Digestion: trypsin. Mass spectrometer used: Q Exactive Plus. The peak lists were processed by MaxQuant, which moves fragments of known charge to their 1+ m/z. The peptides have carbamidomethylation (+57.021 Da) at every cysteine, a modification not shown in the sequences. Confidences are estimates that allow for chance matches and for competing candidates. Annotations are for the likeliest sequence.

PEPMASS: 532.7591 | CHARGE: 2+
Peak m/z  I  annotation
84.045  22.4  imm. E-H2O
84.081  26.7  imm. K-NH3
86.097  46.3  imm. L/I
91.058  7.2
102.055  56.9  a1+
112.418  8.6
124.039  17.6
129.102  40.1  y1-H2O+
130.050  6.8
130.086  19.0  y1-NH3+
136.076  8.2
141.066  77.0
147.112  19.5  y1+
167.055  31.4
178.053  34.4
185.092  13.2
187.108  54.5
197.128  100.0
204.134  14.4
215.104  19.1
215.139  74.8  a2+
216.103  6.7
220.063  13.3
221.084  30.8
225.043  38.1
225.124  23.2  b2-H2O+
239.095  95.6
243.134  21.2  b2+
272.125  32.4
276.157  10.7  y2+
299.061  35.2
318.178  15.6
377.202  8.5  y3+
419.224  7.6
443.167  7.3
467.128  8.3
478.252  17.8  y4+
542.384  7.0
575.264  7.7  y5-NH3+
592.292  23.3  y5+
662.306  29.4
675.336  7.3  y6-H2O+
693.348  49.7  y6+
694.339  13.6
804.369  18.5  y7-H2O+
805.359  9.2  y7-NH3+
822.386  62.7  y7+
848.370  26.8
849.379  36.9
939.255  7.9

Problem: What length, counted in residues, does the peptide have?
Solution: 9 residues.

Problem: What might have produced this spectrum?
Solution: ELETNTTEK [0.99]

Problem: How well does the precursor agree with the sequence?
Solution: Since the calculated m/z is 532.7589, the error works out to +0.3 ppm.

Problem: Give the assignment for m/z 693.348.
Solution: That peak, m/z 693.348, is y6+: the last 6 residues (TNTTEK), charge 1+.

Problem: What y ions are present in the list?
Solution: y1, y2, y3, y4, y5, y6 and y7.

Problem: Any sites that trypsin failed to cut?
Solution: The peptide contains none.